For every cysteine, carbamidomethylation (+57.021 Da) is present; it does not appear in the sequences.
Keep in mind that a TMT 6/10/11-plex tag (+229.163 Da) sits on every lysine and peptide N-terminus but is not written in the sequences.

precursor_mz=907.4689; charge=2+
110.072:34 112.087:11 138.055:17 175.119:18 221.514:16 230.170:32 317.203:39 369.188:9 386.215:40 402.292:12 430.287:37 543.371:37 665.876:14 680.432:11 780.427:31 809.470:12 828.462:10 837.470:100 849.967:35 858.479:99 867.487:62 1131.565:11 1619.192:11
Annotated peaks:
175.119  y1 +R
386.215  y3 +PN
317.203  b1 +S
430.287  b2 +L
543.371  b3 +L
680.432  b4 +H
809.470  b5 +E
369.188  y3-NH3
665.876  b10-H3PO4++
402.292  a2
858.479  p-H3PO4++
110.072  imm. H
112.087  imm. R-NH3
230.170  tag ion
Top hit: SLLHEQPRGT[Phospho]PNR, 99%
Modified residues: phosphorylation on T10; Formula: C71[13C]4H126N24[15N]O25P; Calculated mass: 1812.9199 Da; Bonds covered: 7 of 12; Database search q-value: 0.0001; Residues whose order the peaks leave open: Q6-T10, P11-N12

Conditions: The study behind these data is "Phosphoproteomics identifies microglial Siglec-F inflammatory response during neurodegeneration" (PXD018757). The analysed material came from Mus musculus. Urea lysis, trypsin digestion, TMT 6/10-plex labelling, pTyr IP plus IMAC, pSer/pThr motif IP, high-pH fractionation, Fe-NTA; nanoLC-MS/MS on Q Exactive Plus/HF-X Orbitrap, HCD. Proteins were proteolysed with trypsin. The method of fragmentation was HCD.